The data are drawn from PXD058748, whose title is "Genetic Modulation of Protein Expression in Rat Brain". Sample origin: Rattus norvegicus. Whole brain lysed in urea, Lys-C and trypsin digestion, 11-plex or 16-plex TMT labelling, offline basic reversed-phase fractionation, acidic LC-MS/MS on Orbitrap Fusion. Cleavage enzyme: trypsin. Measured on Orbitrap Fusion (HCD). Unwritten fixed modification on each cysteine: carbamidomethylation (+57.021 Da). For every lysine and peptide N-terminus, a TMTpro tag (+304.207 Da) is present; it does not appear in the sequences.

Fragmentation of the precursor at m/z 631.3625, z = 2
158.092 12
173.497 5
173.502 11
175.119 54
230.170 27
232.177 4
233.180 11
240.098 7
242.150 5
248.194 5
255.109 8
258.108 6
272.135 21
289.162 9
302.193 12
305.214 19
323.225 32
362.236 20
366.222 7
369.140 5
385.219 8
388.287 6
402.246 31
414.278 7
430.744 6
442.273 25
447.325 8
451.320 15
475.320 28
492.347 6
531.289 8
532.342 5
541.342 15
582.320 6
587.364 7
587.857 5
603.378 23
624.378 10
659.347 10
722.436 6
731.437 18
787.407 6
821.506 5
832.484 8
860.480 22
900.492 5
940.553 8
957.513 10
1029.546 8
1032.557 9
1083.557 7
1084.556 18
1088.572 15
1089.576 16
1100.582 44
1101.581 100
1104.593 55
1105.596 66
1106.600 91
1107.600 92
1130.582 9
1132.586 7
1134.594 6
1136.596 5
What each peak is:
- y1-17, 158.092
- y1, 175.119
- y2-17, 272.135
- y2, 289.162
- cleaved tag, 305.214
- b1, 362.236
- y3-17, 385.219
- y3, 402.246
- a2, 447.325
- b2, 475.320
- y4, 531.289
- b3, 603.378
- y5, 659.347
- b4, 731.437
- y6, 787.407
- a5, 832.484
- b5, 860.480
- y7, 900.492
Shortlist:
1. GLQQELNR (99%)
PTMs: only the fixed ones | Chemical formula: C47[13C]7H93N15[15N]2O17 | Intensity explained: 27% | Bond coverage: 7 of 7 | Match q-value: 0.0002 | Taxon: Rattus norvegicus